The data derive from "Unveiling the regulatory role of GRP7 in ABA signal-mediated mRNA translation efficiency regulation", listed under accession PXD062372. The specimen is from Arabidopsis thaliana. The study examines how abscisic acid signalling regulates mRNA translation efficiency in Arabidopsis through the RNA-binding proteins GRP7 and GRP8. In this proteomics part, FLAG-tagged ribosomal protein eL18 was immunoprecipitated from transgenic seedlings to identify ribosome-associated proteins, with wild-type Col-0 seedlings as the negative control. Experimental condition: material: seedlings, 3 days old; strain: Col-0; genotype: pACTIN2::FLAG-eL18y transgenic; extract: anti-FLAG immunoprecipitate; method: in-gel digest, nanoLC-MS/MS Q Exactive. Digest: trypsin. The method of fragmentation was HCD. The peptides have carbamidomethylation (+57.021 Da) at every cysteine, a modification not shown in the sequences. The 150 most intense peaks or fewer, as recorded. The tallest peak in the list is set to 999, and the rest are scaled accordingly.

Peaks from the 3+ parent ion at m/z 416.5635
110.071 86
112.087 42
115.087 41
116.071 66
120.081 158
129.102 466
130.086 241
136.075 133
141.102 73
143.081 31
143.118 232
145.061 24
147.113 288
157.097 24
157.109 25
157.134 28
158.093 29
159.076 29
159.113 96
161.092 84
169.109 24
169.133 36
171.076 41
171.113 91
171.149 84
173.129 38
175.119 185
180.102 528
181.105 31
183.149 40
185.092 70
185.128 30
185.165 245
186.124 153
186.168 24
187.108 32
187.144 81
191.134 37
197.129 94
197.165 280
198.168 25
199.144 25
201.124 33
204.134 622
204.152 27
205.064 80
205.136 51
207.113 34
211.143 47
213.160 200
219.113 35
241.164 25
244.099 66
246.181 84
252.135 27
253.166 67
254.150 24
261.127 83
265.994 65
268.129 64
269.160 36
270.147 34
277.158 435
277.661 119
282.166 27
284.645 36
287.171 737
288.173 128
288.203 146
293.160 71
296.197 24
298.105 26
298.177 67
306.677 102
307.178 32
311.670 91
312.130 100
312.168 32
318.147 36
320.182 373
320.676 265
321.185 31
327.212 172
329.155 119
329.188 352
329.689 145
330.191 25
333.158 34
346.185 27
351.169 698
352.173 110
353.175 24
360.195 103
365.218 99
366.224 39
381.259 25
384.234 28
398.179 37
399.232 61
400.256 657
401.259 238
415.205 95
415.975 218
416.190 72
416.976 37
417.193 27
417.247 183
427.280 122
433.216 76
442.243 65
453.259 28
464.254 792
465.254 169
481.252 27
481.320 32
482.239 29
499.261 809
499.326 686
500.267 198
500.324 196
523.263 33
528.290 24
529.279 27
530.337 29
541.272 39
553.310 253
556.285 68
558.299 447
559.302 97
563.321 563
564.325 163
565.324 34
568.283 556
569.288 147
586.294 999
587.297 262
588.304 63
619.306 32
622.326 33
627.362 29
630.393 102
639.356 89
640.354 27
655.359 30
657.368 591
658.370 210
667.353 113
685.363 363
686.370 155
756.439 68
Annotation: 112.09 is R-NH3 immonium; 129.10 is y1-H2O; 130.09 is y1-NH3; 143.12 is a2; 147.11 is y1; 171.11 is b2; 186.12 is y2-H2O; 187.11 is y2-NH3; 204.13 is y2; 205.14 is y2 isotope; 282.17 is y5^2; 284.65 is b6-H2O^2; 287.17 is y3-CH4SO; 288.17 is y3-CH4SO isotope; 318.15 is internal LM[+15.9949]G; 327.21 is b3; 329.16 is internal RGD; 333.16 is y3-H2O; 351.17 is y3; 352.17 is y3 isotope; 353.18 is y3 2nd isotope; 360.20 is internal VLM[+15.9949]; 384.23 is b4; 400.26 is y4-CH4SO; 401.26 is y4-CH4SO isotope; 416.19 is internal RGDS; 417.19 is internal RGDS isotope; 442.24 is internal LRGD; 464.25 is y4; 465.25 is y4 isotope; 481.25 is b5-H2O; 482.24 is b5-NH3; 499.26 is b5; 499.33 is y5-CH4SO; 500.27 is b5 isotope; 500.32 is y5-CH4SO isotope; 558.30 is a6; 559.30 is a6 isotope; 563.32 is y5; 564.33 is y5 isotope; 565.32 is y5 2nd isotope; 568.28 is b6-H2O; 569.29 is b6-H2O isotope; 586.29 is b6; 587.30 is b6 isotope; 588.30 is b6 2nd isotope; 657.37 is a7; 658.37 is a7 isotope; 667.35 is b7-H2O; 685.36 is b7; 686.37 is b7 isotope
Peptide matches:
- GLRGDSVVLM[+15.9949]GK, almost certain
Chemical formula: C52H94N16O17S
Calculated mass: 1246.6704 Da
Precursor error: -1.3 ppm
Backbone bonds with an ion: 10 of 11
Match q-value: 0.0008
Neutral mass: 1246.669 Da